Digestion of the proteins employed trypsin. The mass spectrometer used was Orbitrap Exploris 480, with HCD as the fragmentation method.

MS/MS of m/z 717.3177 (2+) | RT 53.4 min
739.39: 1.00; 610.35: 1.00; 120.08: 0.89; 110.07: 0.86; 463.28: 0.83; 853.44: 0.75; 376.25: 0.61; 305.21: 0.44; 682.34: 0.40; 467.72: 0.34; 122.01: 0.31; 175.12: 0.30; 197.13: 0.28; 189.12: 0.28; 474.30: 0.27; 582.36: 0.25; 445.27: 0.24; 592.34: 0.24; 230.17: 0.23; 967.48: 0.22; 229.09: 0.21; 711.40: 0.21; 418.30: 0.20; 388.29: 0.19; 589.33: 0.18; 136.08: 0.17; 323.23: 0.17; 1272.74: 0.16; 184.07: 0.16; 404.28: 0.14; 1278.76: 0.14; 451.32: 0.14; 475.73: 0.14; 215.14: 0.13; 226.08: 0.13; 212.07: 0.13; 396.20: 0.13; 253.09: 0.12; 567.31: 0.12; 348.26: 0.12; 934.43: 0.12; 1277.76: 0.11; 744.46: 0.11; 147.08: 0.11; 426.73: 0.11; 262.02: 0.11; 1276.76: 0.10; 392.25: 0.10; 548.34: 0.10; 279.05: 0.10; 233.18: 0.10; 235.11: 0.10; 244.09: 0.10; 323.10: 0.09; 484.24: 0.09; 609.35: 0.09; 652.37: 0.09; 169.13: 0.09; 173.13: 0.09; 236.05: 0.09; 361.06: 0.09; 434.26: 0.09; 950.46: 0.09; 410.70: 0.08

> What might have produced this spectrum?
1) [TMTpro]-ASFENNC[Methylthio]EIG (0.99)

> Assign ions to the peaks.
{"b4": 739.39, "b3": 610.35, "imm F": 120.08, "b2": 463.28, "b5": 853.44, "b1": 376.25, "cleaved tag": 305.21, "y2": 189.12, "a3": 582.36, "b2-18": 445.27, "b3-18": 592.34, "b6": 967.48, "NN internal": 229.09, "a4": 711.40, "EN-18 internal": 226.08, "a1": 348.26, "C[Methylthio]E internal": 279.05, "SF internal": 235.11, "EN internal": 244.09, "b6-17": 950.46}

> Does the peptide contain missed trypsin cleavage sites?
None present.

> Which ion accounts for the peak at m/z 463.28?
Peak m/z 463.28 -> b2: the first 2 residues (AS), charge 1+.

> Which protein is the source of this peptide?
Eukaryotic translation initiation factor 6 (EIF6, P56537), residues 5 to 14.

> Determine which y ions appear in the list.
y2.